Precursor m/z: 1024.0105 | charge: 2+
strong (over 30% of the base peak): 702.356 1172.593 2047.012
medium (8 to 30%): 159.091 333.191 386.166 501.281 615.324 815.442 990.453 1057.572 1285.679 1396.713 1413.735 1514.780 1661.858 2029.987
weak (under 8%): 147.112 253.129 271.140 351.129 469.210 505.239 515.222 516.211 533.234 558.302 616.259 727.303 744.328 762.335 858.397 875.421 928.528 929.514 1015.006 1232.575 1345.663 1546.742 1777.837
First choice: (fo)-KNDFTQIDELISGGPAWK
ID confidence: 90%
Modifications: formylation on the N-terminus; Monoisotopic mass: 2046.0058 Da; Error: +0.3 ppm; Intensity explained: 91%; Bond coverage: 15 of 17; Order not shown by the fragments: K1-N2, P15-A16
Ion assignments: 147.112 -> y1, 159.091 -> immonium W, 253.129 -> b2-18, 271.140 -> b2, 333.191 -> y2, 386.166 -> b3, 501.281 -> y4, 505.239 -> a4, 515.222 -> b4-18, 516.211 -> b4-17, 533.234 -> b4, 558.302 -> y5, 615.324 -> y6, 702.356 -> y7, 744.328 -> b6-18, 762.335 -> b6, 815.442 -> y8, 858.397 -> b7-17, 875.421 -> b7, 928.528 -> y9, 990.453 -> b8, 1015.006 -> precursor-18^2, 1057.572 -> y10, 1172.593 -> y11, 1232.575 -> b10, 1285.679 -> y12, 1345.663 -> b11, 1396.713 -> y13-17, 1413.735 -> y13, 1514.780 -> y14, 1546.742 -> b14, 1661.858 -> y15, 2047.012 -> precursor

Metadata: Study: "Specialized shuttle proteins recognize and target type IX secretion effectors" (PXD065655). The biological source of the sample is Flavobacterium johnsoniae. Experimental condition: strain: CJ1827 (streptomycin-resistant derivative of ATCC 17061); material: cell lysate; medium: Casitone Yeast Extract (CYE); extract: anti-GFP co-immunoprecipitation after DSSO cross-linking. Proteins were proteolysed with trypsin. Spectra were acquired on Q Exactive Plus. Charge deconvolution was applied to those fragments whose charge was readable.